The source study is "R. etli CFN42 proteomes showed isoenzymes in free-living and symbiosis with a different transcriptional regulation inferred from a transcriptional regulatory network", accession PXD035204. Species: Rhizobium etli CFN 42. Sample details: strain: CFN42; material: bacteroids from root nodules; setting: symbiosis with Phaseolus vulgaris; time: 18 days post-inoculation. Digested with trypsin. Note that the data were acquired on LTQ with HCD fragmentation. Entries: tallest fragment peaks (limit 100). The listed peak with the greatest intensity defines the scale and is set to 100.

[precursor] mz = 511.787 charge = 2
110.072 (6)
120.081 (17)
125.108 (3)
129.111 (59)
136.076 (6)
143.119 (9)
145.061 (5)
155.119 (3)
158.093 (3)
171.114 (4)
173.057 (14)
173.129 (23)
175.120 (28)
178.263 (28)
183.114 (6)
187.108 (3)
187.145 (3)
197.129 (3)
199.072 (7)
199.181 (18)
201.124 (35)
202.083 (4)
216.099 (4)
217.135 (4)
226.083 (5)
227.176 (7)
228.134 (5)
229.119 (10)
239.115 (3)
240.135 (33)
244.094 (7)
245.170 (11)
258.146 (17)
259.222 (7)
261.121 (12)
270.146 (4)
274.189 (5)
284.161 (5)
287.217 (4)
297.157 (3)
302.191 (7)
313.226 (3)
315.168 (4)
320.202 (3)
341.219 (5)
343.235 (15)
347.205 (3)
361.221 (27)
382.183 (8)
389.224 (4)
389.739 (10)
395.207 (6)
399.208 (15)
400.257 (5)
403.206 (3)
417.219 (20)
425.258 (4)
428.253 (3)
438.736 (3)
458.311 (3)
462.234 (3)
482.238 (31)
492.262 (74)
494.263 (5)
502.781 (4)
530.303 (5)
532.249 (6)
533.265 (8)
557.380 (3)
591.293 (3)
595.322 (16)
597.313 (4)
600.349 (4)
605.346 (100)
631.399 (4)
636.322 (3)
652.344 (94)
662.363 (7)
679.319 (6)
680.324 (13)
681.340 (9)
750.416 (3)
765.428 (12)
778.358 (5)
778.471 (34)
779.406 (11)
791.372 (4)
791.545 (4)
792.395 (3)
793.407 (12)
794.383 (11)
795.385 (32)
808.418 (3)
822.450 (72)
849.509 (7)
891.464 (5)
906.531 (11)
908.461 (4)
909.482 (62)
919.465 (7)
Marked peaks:
175.120: y1
395.207: y3
482.238: y4
595.322: y5
652.344: y6
765.428: y7
822.450: y8
909.482: y9
201.124: b2
258.146: b3
428.253: b5
158.093: y1-NH3
891.464: y9-H2O
183.114: b2-H2O
240.135: b3-H2O
173.129: a2
400.257: a5
502.781: precursor-H2O 2+
228.134: GLG internal
315.168: SGLG internal
341.219: GLGL internal
136.076: imm. Y
Best candidate: LSGLGLSGYR
Est. probability: 99%
PTMs: none; Molecular formula: C45H75N13O14; Intensity explained: 37%; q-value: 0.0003; Source protein: Alpha-1,4-glucan:maltose-1-phosphate maltosyltransferase (glgE, Q2JZ19); Protein positions: 151-160; Taxon: Rhizobium etli; Measured neutral mass: 1021.559 Da